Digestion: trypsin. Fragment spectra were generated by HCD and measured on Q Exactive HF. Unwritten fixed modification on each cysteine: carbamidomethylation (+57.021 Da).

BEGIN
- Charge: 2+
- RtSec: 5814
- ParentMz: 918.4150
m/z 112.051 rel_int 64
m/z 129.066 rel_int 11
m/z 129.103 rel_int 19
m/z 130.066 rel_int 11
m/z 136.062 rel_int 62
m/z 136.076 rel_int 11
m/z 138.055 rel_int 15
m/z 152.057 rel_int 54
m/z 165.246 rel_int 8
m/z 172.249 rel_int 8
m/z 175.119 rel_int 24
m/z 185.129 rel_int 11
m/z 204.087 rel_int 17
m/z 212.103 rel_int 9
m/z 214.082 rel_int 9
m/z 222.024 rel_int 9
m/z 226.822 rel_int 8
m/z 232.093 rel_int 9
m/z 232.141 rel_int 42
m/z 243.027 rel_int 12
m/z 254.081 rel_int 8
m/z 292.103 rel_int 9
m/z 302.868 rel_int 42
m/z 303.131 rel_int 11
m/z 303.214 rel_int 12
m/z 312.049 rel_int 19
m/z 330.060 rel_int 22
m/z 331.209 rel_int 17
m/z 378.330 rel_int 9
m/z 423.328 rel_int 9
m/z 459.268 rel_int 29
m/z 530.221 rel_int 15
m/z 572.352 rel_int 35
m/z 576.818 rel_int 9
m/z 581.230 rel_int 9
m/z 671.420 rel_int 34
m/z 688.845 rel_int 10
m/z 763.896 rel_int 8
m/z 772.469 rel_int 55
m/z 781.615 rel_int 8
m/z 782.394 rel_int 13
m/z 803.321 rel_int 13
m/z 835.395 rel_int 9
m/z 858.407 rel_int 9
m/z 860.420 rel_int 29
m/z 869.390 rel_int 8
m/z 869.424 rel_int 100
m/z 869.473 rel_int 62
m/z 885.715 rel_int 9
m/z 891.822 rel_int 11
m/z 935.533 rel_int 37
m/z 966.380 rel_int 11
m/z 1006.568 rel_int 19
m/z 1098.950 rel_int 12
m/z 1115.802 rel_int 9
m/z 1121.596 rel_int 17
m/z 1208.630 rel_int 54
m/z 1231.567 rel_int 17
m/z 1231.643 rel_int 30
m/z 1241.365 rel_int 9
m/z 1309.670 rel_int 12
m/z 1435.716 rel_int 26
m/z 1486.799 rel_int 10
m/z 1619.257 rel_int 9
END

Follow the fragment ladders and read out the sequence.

In neutral form, the 2+ precursor at m/z 918.4150 has a mass of 1834.815 Da.

In the y series, reading runs from the C-terminus and begins at water plus a proton (19.018):
y1 175.119: +156.101 = R
y2 232.141: +57.022 = G
y3 331.209: +99.068 = V
y4 459.268: +128.059 = Q
y5 572.352: +113.084 = L/I
y6 671.420: +99.068 = V
y7 772.469: +101.049 = T
y8 935.533: +163.064 = Y
y9 1006.568: +71.035 = A
y10 1121.596: +115.028 = D
y11 1208.630: +87.034 = S
y12 1309.670: +101.040 = T
What remains between the final y ion and the whole peptide (MH+)? 526.15 = residues left unassigned

b ladder as read from the N-terminus, with a proton (1.007) as the base:
b(n) 232.093: +231.086 = tentatively A + C(+57.02), order unknown
b(n) 303.131: +71.038 = A

Between the cleavages of b 303.131 and y 1309.670, by the precursor mass: 224.03 = residues left unassigned

These singly charged ions give only part of the sequence: <231.086>A<224.03>TSDAYTVLQVGR. Each L may be isoleucine.

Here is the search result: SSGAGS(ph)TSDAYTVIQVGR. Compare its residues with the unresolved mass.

231.086: SSG, 231.086 by calculation
224.03: GS(ph), 224.020 by calculation
Calculated mass 1834.810 Da; observed 1834.815 Da.

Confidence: 98%
Peaks accounted for:
869.424	prec-H3PO4++
772.469	y7
1208.630	y11
232.141	y2
935.533	y8
572.352	y5
671.420	y6
459.268	y4
1435.716	y14-H3PO4
175.119	y1
1006.568	y9
1121.596	y10
331.209	y3
530.221	b7-H3PO4
803.321	b10-H3PO4
782.394	y16-H3PO4++
1309.670	y12
129.066	int(GA)
303.131	b4
966.380	b11-H3PO4
136.076	Imm-Y
232.093	b3
214.082	b3-H2O